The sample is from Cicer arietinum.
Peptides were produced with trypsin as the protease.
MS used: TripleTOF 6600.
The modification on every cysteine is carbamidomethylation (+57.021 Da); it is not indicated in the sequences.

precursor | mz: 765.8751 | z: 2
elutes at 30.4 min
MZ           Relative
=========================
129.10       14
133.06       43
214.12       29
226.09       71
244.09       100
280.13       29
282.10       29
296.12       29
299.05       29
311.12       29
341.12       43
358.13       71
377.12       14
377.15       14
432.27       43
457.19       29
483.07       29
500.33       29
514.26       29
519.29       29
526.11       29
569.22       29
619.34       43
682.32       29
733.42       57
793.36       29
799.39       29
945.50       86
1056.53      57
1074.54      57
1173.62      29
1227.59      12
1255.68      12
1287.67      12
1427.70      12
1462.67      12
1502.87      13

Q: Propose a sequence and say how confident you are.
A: {"DQNVEPDTLSWVK": "99%"}

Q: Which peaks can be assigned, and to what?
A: 244.09 b2, 945.50 y8, 226.09 b2-18, 358.13 b3, 733.42 y6, 1056.53 y9-18, 1074.54 y9, 432.27 y3, 214.12 int NV, 519.29 y4, 569.22 b5-17, 1173.62 y10, 1287.67 y11

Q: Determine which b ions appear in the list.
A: b2 and b3.